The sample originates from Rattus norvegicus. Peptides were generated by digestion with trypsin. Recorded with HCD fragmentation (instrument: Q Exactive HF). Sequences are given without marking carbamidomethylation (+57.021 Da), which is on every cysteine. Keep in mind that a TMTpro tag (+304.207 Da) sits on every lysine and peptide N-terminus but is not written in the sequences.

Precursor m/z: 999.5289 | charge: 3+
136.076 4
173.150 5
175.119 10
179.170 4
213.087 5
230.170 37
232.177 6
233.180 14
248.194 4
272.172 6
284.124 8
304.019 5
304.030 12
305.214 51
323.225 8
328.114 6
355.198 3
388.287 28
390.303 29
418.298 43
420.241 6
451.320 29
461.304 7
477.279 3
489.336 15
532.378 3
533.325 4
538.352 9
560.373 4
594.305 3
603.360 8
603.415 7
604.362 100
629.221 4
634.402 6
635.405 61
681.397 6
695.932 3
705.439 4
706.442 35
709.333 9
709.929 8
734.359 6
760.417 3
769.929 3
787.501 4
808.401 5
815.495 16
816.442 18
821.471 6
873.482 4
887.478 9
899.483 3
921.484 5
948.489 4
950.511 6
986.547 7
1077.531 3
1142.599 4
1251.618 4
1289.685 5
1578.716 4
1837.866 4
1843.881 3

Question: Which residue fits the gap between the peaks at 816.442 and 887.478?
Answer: The gap equals 71.036 and corresponds to alanine (A), which has a residue mass of 71.037.

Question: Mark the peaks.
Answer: b3 (604.362), y3 (635.405), whole tag (305.214), b1 (418.298), y4 (706.442), a1 (390.303), y1 (451.320), b5 (816.442), int. PDAVK (815.495), b2 (489.336), y2 (538.352), b6 (887.478), b8++ (709.929), int. ADP (284.124), b7 (986.547), int. AVK (603.415), y6 (950.511), int. DPD (328.114), y5 (821.471), int. DP (213.087), y8 (1251.618), y11 (1578.716), int. PDDWD (629.221), b11++ (873.482), int. VK (532.378), int. KPDD (760.417)

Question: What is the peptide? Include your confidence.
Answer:
#1 IADPDAVKPDDWDEDAPSK 99%

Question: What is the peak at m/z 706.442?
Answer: Assignment for m/z 706.442: y4, i.e. the last 4 residues (APSK), charge 1+.